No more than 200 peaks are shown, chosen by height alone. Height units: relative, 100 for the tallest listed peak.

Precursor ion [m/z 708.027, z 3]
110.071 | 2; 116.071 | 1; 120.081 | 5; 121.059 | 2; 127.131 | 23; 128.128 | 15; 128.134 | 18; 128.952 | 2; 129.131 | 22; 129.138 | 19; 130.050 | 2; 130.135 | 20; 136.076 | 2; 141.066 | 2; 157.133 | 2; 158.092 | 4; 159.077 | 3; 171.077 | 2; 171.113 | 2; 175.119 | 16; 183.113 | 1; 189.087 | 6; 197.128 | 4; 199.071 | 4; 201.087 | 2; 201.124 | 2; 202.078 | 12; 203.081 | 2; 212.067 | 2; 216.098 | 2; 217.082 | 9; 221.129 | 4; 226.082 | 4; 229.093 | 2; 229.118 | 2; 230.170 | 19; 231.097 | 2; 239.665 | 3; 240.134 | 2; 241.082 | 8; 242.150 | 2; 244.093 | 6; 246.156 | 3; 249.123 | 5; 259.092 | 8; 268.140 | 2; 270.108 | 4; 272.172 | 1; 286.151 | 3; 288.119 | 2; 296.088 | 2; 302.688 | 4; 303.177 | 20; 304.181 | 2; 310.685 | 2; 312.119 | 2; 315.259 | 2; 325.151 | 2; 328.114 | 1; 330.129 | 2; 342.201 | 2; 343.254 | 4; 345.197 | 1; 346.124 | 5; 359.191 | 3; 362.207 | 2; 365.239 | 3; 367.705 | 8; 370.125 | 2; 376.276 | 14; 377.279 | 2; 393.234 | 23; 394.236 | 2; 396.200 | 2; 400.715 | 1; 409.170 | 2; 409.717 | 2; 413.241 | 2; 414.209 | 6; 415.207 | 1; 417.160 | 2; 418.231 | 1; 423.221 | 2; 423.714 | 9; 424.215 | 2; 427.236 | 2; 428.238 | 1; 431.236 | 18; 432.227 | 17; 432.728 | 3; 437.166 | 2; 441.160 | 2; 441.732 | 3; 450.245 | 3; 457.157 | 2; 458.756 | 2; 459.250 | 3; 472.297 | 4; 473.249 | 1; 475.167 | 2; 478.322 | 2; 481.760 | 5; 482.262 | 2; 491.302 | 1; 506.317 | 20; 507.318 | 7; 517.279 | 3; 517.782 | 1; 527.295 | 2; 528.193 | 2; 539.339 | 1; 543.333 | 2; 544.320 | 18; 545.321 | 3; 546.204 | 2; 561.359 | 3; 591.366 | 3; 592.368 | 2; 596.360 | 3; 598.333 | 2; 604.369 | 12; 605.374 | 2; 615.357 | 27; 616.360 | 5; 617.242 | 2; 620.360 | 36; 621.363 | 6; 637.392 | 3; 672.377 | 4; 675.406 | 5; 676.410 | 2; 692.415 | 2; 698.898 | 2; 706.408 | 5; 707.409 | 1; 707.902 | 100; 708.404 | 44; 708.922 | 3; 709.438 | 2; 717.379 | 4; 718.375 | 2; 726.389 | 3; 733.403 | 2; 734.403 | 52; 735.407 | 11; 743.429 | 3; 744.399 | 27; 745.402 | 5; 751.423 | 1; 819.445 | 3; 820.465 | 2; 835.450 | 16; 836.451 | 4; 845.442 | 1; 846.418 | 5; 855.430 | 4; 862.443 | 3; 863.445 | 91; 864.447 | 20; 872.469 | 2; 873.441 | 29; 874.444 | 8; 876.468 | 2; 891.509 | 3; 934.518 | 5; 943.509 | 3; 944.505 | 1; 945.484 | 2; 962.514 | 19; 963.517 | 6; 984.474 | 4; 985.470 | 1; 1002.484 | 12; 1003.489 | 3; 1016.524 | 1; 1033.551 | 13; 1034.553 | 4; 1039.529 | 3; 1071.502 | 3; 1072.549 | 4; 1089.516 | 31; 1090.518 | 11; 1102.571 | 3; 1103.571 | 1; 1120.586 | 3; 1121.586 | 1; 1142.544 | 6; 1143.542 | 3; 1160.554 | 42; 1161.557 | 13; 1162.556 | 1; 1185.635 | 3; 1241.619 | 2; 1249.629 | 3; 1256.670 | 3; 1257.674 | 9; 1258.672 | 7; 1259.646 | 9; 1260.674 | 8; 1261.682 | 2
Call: (tmt)-YLNDQVASEEEALQGAR - 0.99
PTMs: a TMT 6/10/11-plex tag on the N-terminus | Elemental formula: C87[13C]4H145N24[15N]O33 | Intensity explained: 61% | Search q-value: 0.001 | Observed mass: 2121.059 Da
Fragment annotation:
m/z 175.119: y1
m/z 246.156: y2
m/z 303.177: y3
m/z 431.236: y4
m/z 544.320: y5
m/z 615.357: y6
m/z 744.399: y7
m/z 873.441: y8
m/z 1002.484: y9
m/z 1089.516: y10
m/z 1160.554: y11
m/z 393.234: b1
m/z 506.317: b2
m/z 620.360: b3
m/z 863.445: b5
m/z 962.514: b6
m/z 1033.551: b7
m/z 1120.586: b8
m/z 1249.629: b9
m/z 158.092: y1-NH3
m/z 286.151: y3-NH3
m/z 414.209: y4-NH3
m/z 527.295: y5-NH3
m/z 598.333: y6-NH3
m/z 726.389: y7-H2O
m/z 855.430: y8-H2O
m/z 984.474: y9-H2O
m/z 1071.502: y10-H2O
m/z 1142.544: y11-H2O
m/z 1241.619: y12-H2O
m/z 717.379: b4-H2O
m/z 845.442: b5-H2O
m/z 846.418: b5-NH3
m/z 945.484: b6-NH3
m/z 1016.524: b7-NH3
m/z 1102.571: b8-H2O
m/z 365.239: a1
m/z 478.322: a2
m/z 835.450: a5
m/z 934.518: a6
m/z 141.066: internal AS-H2O
m/z 159.077: internal AS
m/z 171.113: internal VA
m/z 189.087: internal SE-CO
m/z 199.071: internal SE-H2O
m/z 201.087: internal EA
m/z 216.098: internal DQ-CO
m/z 217.082: internal SE
m/z 231.097: internal EE-CO
m/z 241.082: internal EE-H2O
m/z 242.150: internal LQ
m/z 244.093: internal DQ
m/z 259.092: internal EE
m/z 270.108: internal ASE-H2O
m/z 288.119: internal ASE
m/z 312.119: internal EEA-H2O
m/z 328.114: internal SEE-H2O
m/z 330.129: internal EEA
m/z 346.124: internal SEE
m/z 417.160: internal ASEE
m/z 475.167: internal SEEE
m/z 136.076: imm Y
m/z 230.170: intact tag
m/z 127.131: tag reporter
m/z 128.128: tag reporter
m/z 128.134: tag reporter
m/z 129.131: tag reporter
m/z 129.138: tag reporter
m/z 130.135: tag reporter
m/z 304.181: y3 isotope
m/z 394.236: b1 isotope
m/z 507.318: b2 isotope
m/z 545.321: y5 isotope
m/z 616.360: y6 isotope
m/z 621.363: b3 isotope
m/z 718.375: b4-H2O isotope
m/z 745.402: y7 isotope
m/z 836.451: a5 isotope
m/z 864.447: b5 isotope
m/z 874.444: y8 isotope
m/z 963.517: b6 isotope
m/z 985.470: y9-H2O isotope
m/z 1003.489: y9 isotope
m/z 1034.553: b7 isotope
m/z 1090.518: y10 isotope
m/z 1103.571: b8-H2O isotope
m/z 1121.586: b8 isotope
m/z 1143.542: y11-H2O isotope
m/z 1161.557: y11 isotope
m/z 1162.556: y11 2nd isotope

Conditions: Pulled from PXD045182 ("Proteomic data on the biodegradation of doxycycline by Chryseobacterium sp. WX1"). The sample originates from Chryseobacterium sp. P567. Recorded for this sample: strain: WX1; material: cells; time: 24 h; medium: doxycycline degradation medium. The protease used was trypsin. Mass spectrometer: Orbitrap Exploris 480. Fragmentation method: HCD.